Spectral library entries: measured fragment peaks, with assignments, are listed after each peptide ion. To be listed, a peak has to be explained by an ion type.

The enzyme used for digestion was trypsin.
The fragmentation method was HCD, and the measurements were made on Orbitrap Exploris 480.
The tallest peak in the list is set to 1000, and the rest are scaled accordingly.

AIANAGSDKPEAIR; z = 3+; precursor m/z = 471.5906
157.134/1000 (a2+)|158.094/75 (y1-NH3+)|175.120/384 (y1+)|185.129/340 (b2+)|357.221/205 (y6++)|458.252/72 (y8++)|486.762/294 (y9++)|522.280/374 (y10++)|570.789/74 (y11-NH3++)|571.291/76 (y11-NH3++ isotope)|
579.302/281 (y11++)|585.340/627 (y5+)|605.818/64 (y12-H2O++)|606.310/159 (y12-NH3++)|614.821/827 (y12++)|713.436/221 (y6+)|828.463/97 (y7+)|915.498/64 (y8+)|972.512/169 (y9+)|1043.560/104 (y10+)
Probability correct: 99%

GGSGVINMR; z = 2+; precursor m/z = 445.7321
115.051/66 (b2+)|117.066/20 (internal GS-CO)|129.103/154 (internal GV-CO)|145.062/46 (internal GS)|157.098/17 (internal GV)|174.088/23 (a3+)|175.120/111 (y1+)|184.073/64 (b3-H2O+)|185.166/63 (internal VI-CO)|202.084/46 (b3+)|
213.161/21 (internal VI)|226.120/70 (internal SGV-H2O)|241.095/133 (b4-H2O+)|244.130/32 (internal SGV)|259.105/65 (b4+)|267.149/22 (y4++)|289.135/18 (y2-NH3+)|306.162/54 (y2+)|316.683/16 (y5++)|330.179/107 (a5+)|
340.161/68 (b5-H2O+)|358.174/48 (b5+)|379.706/52 (y7-H2O++)|403.178/34 (y3-NH3+)|408.215/71 (y8-H2O++)|420.204/322 (y3+)|436.731/49 (p-H2O++)|516.262/18 (y4-NH3+)|533.289/1000 (y4+)|632.359/193 (y5+)|
689.380/360 (y6+)|758.405/22 (y7-H2O+)|776.413/85 (y7+)
Probability correct: 99%

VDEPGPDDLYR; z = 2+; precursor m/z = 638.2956
102.056/120 (imm(E))|136.077/206 (imm(Y))|175.120/375 (y1+)|187.109/132 (a2+)|215.104/334 (b2+)|389.694/205 (y6++)|418.202/199 (y7++)|451.267/177 (y3+)|466.730/1000 (y8++)|566.297/137 (y4+)|
778.379/226 (y6+)|835.400/597 (y7+)|932.453/901 (y8+)
Probability correct: 90%